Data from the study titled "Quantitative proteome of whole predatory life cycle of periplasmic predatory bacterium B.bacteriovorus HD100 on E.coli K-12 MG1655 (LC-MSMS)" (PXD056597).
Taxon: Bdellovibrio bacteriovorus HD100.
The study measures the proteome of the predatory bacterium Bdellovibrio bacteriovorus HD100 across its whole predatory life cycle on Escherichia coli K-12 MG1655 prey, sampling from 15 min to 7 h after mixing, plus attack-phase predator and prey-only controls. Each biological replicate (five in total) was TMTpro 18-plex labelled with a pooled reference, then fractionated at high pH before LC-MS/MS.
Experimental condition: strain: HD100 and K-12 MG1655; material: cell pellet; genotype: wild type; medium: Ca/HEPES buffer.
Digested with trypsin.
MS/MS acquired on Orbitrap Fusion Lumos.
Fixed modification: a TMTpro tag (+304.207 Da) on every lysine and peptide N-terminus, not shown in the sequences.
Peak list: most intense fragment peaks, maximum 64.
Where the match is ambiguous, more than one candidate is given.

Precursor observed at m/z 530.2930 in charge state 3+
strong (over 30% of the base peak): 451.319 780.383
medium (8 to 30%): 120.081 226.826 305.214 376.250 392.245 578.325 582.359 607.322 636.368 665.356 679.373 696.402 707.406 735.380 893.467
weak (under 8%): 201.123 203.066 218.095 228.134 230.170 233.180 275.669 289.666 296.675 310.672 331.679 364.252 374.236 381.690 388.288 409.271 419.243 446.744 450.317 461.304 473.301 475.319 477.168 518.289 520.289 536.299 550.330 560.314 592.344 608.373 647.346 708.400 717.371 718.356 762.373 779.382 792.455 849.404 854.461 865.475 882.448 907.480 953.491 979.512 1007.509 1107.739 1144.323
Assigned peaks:
mz,ion
451.319,y1 +K
582.359,y2 +M
696.402,y3 +N
392.245,b1 +S
578.325,b2 +W
665.356,b3 +S
780.383,b4 +D
893.467,b5 +L
1007.509,b6 +N
679.373,y3-17
792.455,y4-17
907.480,y5-17
560.314,b2-18
647.346,b3-18
762.373,b4-18
364.252,a1
550.330,a2
865.475,a5
979.512,a6
203.066,internal SD
228.134,internal LN
305.214,whole tag
Rank 1: SWSDLNMK
Confidence: 99%
Modified residues: only the fixed ones
Formula: C58[13C]14H115N13[15N]4O20S
Calculated mass: 1587.8576 Da
Precursor mass error: -0.3 ppm
Bond coverage: 7 of 7
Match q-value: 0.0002
Protein: Soluble ligand binding domain-containing protein (Bd3283, Q6MI86)
Observed mass: 1587.857 Da